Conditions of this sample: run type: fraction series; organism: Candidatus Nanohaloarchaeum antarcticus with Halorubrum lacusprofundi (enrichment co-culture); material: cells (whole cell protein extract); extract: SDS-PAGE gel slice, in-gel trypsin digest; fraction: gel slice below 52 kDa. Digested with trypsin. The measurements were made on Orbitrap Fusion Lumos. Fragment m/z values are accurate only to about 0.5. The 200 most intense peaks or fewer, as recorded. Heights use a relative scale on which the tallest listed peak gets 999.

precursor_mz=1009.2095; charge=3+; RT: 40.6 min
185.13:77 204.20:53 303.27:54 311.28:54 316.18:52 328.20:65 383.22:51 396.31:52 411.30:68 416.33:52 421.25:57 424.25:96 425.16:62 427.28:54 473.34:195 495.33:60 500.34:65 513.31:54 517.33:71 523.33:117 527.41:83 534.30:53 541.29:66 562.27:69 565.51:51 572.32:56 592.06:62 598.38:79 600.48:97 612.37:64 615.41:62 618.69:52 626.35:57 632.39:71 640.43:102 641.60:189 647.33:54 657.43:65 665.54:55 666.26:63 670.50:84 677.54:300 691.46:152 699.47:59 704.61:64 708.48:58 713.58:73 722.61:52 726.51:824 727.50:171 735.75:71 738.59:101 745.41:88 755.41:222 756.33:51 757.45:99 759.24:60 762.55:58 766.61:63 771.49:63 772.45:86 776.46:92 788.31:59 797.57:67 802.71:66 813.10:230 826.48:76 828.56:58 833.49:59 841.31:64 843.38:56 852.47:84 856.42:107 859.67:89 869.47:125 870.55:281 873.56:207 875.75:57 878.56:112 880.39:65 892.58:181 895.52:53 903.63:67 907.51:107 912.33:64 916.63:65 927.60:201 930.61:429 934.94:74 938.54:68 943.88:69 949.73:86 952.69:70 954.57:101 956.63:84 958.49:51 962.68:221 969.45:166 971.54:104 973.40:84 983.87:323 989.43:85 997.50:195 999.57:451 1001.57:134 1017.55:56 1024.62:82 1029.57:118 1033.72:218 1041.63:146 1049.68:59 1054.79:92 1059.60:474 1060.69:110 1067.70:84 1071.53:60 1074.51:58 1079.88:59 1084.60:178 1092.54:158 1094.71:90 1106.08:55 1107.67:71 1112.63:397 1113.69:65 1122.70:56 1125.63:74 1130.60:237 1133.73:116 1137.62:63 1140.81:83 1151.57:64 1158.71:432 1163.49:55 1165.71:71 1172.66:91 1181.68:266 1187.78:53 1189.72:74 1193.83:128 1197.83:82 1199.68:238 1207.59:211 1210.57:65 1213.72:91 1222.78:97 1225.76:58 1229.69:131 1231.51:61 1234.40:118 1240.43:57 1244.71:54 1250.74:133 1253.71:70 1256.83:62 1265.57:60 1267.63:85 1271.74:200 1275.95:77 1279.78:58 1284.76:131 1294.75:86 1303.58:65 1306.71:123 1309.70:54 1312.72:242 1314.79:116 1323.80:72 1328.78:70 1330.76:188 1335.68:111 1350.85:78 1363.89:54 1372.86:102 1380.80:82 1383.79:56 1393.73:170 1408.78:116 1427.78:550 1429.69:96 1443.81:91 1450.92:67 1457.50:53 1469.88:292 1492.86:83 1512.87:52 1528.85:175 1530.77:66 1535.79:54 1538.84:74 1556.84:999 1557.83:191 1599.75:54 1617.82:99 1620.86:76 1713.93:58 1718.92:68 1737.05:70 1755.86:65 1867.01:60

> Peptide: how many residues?
A total of 29 residues.

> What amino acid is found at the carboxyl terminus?
Lysine, symbol K.

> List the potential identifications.
ARISVIDDEISLDEPTLVEGFPGVGLVGK
Probability: 0.99

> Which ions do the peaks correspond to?
| m/z | ion |
|---|---|
| 204.20 | y2 |
| 303.27 | y3 |
| 416.33 | y4 |
| 473.34 | y5 |
| 572.32 | y6 |
| 726.51 | y8 |
| 873.56 | y9 |
| 930.61 | y10 |
| 1059.60 | y11 |
| 1158.71 | y12 |
| 1271.74 | y13 |
| 1372.86 | y14 |
| 1469.88 | y15 |
| 1713.93 | y17 |
| 1193.83 | y23^2+ |
| 527.41 | b5 |
| 640.43 | b6 |
| 755.41 | b7 |
| 870.55 | b8 |
| 999.57 | b9 |
| 1112.63 | b10 |
| 1199.68 | b11 |
| 600.48 | b11^2+ |
| 1312.72 | b12 |
| 1427.78 | b13 |
| 1556.84 | b14 |
| 983.87 | b18^2+ |
| 708.48 | y8-H2O |
| 1041.63 | y11-H2O |
| 411.30 | b4-NH3 |
| 852.47 | b8-H2O |
| 1094.71 | b10-H2O |
| 1181.68 | b11-H2O |
| 1294.75 | b12-H2O |
| 1538.84 | b14-H2O |
| 971.54 | a9 |
| 1084.60 | a10 |
| 1284.76 | a12 |
| 727.50 | y8 iso1 |
| 756.33 | b7 iso1 |
| 1060.69 | y11 iso1 |
| 1113.69 | b10 iso1 |
| 1557.83 | b14 iso1 |

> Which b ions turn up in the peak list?
b5, b6, b7, b8, b9, b10, b11, b12, b13, b14 and b18.

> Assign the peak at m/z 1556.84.
The ion b14 accounts for m/z 1556.84: the first 14 residues (ARISVIDDEISLDE), charge 1+.